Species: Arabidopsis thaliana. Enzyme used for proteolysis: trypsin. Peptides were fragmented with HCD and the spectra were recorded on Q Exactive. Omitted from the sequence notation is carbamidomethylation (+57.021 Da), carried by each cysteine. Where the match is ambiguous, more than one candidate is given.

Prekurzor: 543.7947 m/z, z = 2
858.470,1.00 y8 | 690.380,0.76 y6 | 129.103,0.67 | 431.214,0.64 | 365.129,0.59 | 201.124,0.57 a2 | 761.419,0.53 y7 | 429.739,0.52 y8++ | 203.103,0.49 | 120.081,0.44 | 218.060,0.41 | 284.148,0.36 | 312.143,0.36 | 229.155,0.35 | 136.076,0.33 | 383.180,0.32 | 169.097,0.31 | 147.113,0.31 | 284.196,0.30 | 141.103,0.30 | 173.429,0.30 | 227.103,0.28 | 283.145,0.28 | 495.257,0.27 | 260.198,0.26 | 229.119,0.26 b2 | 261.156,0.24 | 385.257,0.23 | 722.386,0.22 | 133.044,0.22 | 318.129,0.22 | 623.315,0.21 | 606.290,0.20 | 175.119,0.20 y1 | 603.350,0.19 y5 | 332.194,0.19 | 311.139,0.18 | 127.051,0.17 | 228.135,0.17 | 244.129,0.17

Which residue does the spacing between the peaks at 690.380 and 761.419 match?
Subtraction gives 71.039, which matches the residue mass of alanine (A) (71.037).

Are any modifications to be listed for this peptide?
No modifications to list.

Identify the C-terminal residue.
Arginine, written R.

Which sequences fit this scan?
VEPASSIVER
ID confidence: 99%

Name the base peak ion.
It is y8 at m/z 858.470: the last 8 residues (PASSIVER), charge 1+.